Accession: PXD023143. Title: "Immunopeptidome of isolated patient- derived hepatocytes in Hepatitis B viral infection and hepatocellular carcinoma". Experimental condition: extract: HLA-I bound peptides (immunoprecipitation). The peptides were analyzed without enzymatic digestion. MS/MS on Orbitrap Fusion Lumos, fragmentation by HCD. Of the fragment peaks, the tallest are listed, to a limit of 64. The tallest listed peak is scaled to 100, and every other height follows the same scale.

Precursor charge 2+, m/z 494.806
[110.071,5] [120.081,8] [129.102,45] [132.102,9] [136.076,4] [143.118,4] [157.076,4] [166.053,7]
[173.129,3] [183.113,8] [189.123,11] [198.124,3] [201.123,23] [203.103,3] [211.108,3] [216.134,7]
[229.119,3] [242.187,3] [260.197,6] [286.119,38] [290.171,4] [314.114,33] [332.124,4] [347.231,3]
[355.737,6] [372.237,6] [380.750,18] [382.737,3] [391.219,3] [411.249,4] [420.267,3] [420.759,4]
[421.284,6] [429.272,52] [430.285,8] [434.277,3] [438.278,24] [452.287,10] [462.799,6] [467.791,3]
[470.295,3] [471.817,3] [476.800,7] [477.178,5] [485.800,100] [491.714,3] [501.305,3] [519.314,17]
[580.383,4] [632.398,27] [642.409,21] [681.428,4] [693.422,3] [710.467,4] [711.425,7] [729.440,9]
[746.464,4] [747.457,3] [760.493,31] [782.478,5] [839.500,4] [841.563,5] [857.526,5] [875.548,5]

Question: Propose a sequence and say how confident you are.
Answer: EVKLKTTGL 0.99

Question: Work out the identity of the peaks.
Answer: y1 = 132.102, y2 = 189.123, a2 = 201.123, int TT = 203.103, b2-H2O = 211.108, b2 = 229.119, int KL = 242.187, y3 = 290.171, y7-NH3(2+) = 372.237, y7(2+) = 380.750, y4 = 391.219, y8(2+) = 430.285, b4-H2O = 452.287, b4 = 470.295, prec-H2O(2+) = 485.800, y5-H2O = 501.305, y5 = 519.314, b5-H2O = 580.383, y6 = 632.398, b6-H2O = 681.428, y7 = 760.493, b7-H2O = 782.478, b8-H2O = 839.500

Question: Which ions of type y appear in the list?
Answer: y1, y2, y3, y4, y5, y6, y7 and y8.